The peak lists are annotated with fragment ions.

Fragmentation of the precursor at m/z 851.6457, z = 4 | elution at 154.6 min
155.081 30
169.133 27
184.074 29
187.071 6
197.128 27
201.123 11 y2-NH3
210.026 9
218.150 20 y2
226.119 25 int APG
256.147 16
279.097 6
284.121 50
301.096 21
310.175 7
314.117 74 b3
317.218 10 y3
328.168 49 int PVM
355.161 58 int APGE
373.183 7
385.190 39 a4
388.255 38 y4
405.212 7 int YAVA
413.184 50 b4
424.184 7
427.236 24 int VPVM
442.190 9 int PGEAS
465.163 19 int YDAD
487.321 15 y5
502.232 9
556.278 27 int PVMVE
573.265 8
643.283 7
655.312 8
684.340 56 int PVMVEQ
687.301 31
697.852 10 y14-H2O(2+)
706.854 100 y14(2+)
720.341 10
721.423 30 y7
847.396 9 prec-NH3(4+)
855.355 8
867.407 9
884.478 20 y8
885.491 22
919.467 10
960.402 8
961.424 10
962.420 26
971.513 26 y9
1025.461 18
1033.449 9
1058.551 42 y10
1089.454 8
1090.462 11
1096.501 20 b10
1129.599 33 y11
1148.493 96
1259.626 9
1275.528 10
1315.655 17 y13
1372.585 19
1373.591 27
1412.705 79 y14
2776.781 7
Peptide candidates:
#1 C[Pyro-carbamidomethyl]GLVPVMVEQYDADLC[Carbamidomethyl]SAPGEASSYYAVAVAK [low, 40%]
Neutral mass: 3402.554 Da

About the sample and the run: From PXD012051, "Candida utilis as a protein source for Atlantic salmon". In terms of species, the sample is from Salmo salar. Protease: trypsin. Mass spectrometer used: Q Exactive.